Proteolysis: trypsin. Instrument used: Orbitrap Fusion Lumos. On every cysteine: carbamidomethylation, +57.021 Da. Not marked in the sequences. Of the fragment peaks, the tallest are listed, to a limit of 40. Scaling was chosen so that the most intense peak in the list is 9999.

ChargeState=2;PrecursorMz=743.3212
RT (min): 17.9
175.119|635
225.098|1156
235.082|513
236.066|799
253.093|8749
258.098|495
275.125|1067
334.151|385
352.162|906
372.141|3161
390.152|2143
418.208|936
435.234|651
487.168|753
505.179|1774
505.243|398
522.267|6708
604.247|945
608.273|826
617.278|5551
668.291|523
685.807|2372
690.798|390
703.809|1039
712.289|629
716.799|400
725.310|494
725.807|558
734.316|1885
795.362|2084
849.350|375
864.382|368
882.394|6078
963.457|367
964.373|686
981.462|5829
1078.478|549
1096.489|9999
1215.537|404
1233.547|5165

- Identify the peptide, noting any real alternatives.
    DHHDVSGTDSPYR - 0.99

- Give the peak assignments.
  {"175.119": "y(1)", "225.098": "a(2)", "235.082": "b(2)-H2O", "253.093": "b(2)", "275.125": "HH internal", "352.162": "HDV internal", "372.141": "b(3)-H2O", "390.152": "b(3)", "418.208": "y(3)-NH3", "435.234": "y(3)", "487.168": "b(4)-H2O", "505.179": "b(4)", "505.243": "y(4)-NH3", "522.267": "y(4)", "604.247": "b(5)", "608.273": "y(11)-H2O++", "617.278": "y(11)++", "685.807": "y(12)++", "734.316": "precursor-H2O++", "795.362": "y(7)", "849.350": "b(8)", "864.382": "y(8)-H2O", "882.394": "y(8)", "963.457": "y(9)-H2O", "964.373": "b(9)", "981.462": "y(9)", "1078.478": "y(10)-H2O", "1096.489": "y(10)", "1215.537": "y(11)-H2O", "1233.547": "y(11)"}

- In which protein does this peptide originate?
  Urocanate hydratase (hutU, A5FIN3), residues 533 to 545.

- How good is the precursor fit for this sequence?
  With a calculated m/z of 743.3213, the error comes to -0.1 ppm.

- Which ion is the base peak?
  The signal at m/z 1096.489 corresponds to y(10), namely the last 10 residues (DVSGTDSPYR), charge 1+.